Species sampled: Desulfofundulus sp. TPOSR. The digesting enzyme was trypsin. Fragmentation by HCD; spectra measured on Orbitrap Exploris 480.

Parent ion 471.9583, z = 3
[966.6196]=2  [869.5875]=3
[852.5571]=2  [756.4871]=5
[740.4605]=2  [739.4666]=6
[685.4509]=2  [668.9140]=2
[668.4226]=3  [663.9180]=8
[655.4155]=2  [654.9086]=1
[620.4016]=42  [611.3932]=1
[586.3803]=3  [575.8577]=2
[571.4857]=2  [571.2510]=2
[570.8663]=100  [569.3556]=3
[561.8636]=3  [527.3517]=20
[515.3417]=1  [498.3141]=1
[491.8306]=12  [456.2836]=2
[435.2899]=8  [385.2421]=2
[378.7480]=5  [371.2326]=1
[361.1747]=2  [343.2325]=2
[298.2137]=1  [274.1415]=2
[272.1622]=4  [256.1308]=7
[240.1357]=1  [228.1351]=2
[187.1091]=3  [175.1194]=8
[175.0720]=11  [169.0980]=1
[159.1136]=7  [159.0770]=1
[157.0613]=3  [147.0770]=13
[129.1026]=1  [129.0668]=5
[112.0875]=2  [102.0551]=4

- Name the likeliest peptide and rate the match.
  SSVSALLAVALARR
Est. probability: 99%
Also possible: none

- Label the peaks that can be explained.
  175.1194 [y1] | 515.3417 [y4] | 586.3803 [y5] | 685.4509 [y6] | 343.2325 [y6++] | 756.4871 [y7] | 378.7480 [y7++] | 435.2899 [y8++] | 491.8306 [y9++] | 527.3517 [y10++] | 570.8663 [y11++] | 620.4016 [y12++] | 663.9180 [y13++] | 175.0720 [b2] | 274.1415 [b3] | 361.1747 [b4] | 498.3141 [y4-NH3] | 569.3556 [y5-NH3] | 668.4226 [y6-NH3] | 739.4666 [y7-NH3] | 561.8636 [y11-H2O++] | 611.3932 [y12-H2O++] | 654.9086 [y13-H2O++] | 157.0613 [b2-H2O] | 256.1308 [b3-H2O] | 147.0770 [a2] | 159.0770 [SA internal] | 159.1136 [SV-CO internal] | 169.0980 [SV-H2O internal] | 187.1091 [SV internal] | 272.1622 [SAL internal] | 298.2137 [ALL internal] | 371.2326 [VSAL internal] | 112.0875 [immonium R-NH3] | 655.4155 [y13-H2O++ iso1]

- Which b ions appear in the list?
  b2, b3 and b4.